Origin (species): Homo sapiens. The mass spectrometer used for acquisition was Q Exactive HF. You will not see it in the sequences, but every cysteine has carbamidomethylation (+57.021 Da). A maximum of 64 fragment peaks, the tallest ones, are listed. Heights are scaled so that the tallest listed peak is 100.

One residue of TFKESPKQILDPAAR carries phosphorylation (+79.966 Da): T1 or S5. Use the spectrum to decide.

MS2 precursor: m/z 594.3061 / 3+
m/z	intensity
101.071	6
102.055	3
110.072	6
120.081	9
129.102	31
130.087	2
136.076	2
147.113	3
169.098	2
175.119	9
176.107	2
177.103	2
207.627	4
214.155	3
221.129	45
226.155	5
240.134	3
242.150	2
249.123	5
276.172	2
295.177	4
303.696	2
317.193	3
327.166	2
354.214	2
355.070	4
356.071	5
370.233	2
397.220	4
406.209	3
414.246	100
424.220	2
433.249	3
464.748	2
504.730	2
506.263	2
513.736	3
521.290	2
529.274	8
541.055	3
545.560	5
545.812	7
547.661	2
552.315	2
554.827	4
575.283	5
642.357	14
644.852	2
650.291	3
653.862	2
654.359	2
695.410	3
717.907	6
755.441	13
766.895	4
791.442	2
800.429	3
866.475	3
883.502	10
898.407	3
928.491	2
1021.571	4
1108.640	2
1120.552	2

Putting the modification on S5 matches b(2) at 249.123, b(4) at 506.263 and y(13)²⁺ at 766.895; putting it on T1 does not. It is on S5, making the peptide TFKES(+79.97)PKQILDPAAR.

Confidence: firm, 99%
Assigned peaks:
- 414.246: y(4)
- 221.129: a(2)
- 642.357: y(6)
- 755.441: y(7)
- 883.502: y(8)
- 120.081: imm(F)
- 175.119: y(1)
- 529.274: y(5)
- 717.907: y(13)-H3PO4²⁺
- 101.071: imm(Q)
- 226.155: PK internal
- 575.283: b(5)-H3PO4
- 249.123: b(2)
- 397.220: y(4)-NH3
- 766.895: y(13)²⁺
- 554.827: y(10)²⁺
- 207.627: y(4)²⁺
- 695.410: PKQILD internal
- 800.429: b(7)-H3PO4
- 513.736: b(8)²⁺
- 898.407: b(7)
- 433.249: y(8)-H2O²⁺
- 866.475: y(8)-NH3
- 317.193: y(3)
- 102.055: imm(E)
- 240.134: PAA internal
- 214.155: QI-CO internal
- 354.214: PKQ internal
- 506.263: b(4)
- 1108.640: y(10)
- 791.442: y(14)-H3PO4²⁺
- 521.290: b(9)-H3PO4²⁺
- 169.098: PA internal
- 276.172: FK internal
- 504.730: b(8)-H2O²⁺
- 464.748: b(8)-H3PO4²⁺
- 928.491: b(8)-H3PO4
- 654.359: y(12)-H3PO4²⁺ isotope
- 653.862: y(12)-H3PO4²⁺
- 242.150: QI internal